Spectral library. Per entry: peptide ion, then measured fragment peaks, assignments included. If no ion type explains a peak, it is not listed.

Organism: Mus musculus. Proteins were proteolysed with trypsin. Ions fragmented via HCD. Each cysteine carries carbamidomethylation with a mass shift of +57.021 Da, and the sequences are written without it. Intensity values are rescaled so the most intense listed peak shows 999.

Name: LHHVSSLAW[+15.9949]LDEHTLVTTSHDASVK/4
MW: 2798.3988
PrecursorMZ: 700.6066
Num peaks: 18
209.1399 343 internal HV-CO
237.1346 920 internal HV
251.1504 999 b(2)
388.2101 544 b(3)
656.3364 269 y(6)
661.3434 266 b(6)
743.3647 392 y(7)
774.4204 281 b(7)
820.3991 378 y(15)++
844.4175 431 y(8)
845.4547 495 b(8)
850.4276 395 y(23)+++
876.9413 435 y(16)++
945.4636 705 y(9)
968.9745 552 y(17)-H2O++
1013.5021 225 y(18)++
1044.5330 417 y(10)
1157.0822 256 y(21)++
Estimated confidence: probable, 90%